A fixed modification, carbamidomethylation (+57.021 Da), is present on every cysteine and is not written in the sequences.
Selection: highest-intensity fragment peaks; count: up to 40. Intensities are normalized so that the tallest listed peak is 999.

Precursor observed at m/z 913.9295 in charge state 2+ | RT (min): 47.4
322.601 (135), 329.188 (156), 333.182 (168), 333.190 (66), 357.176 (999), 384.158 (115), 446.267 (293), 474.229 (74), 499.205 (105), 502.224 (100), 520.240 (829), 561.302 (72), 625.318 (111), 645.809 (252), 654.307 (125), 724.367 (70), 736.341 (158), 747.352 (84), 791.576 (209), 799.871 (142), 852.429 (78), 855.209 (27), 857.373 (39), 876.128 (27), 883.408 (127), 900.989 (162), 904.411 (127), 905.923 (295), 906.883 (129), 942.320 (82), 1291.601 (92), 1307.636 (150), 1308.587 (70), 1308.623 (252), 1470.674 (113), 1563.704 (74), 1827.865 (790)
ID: EVQYPQETQYDLTGR 99%
Modifications: none
Molecular formula: C79H119N21O29
Theoretical neutral mass: 1825.8483 Da
Mass error: -2.1 ppm
Matched intensity: 51%
Bond coverage: 8 of 14
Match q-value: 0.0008
Protein: RagB/SusD domain protein (Fjoh_0404, A5FMX2)
Protein's organism: Flavobacterium johnsoniae
Specificity: one end was not made by the enzyme
Ions assigned:
329.188 → a3
333.190 → y3
357.176 → b3
446.267 → y4
502.224 → b4-H2O
520.240 → b4
561.302 → y5
645.809 → y11-NH3++
654.307 → y11++
724.367 → y6
799.871 → y13++
852.429 → y7
857.373 → b7-NH3
1307.636 → y11
1470.674 → y12

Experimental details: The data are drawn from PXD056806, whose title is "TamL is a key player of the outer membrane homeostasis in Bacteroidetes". Sample species: Flavobacterium johnsoniae. Proteolytic enzyme: trypsin. The peptides were measured on timsTOF Pro.